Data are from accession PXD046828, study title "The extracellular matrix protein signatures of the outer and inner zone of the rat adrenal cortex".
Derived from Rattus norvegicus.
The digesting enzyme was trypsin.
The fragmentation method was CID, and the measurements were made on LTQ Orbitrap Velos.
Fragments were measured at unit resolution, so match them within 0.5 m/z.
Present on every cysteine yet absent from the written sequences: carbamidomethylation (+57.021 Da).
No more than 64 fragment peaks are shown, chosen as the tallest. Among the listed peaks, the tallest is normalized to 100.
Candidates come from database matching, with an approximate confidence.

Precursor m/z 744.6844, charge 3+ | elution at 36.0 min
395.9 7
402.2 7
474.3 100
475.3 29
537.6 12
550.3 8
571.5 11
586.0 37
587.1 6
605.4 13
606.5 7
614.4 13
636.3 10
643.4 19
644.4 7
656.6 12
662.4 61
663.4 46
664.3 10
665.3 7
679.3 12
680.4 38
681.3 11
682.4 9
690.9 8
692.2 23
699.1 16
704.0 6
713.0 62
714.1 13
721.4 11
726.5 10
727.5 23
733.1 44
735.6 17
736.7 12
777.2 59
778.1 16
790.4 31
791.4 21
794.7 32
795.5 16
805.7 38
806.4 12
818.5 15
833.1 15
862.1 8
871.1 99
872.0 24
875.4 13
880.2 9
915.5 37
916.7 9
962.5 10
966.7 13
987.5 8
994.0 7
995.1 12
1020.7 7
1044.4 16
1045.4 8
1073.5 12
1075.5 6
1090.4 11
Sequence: GPAGPP[+15.9949]GPP[+15.9949]GTSGPP[+15.9949]GLQGMP[+15.9949]GER (very low)
Annotated peaks: 395.9: y7++; 474.3: y4; 550.3: b7; 571.5: b14-H2O++; 586.0: y11++; 605.4: y5; 614.4: y12++; 662.4: y6; 713.0: b17-H2O++; 777.2: b18-H2O++; 790.4: y7; 791.4: y7 isotope; 805.7: b19-H2O++; 880.2: b20++; 987.5: b12-H2O; 1020.7: b23-H2O++; 1073.5: y10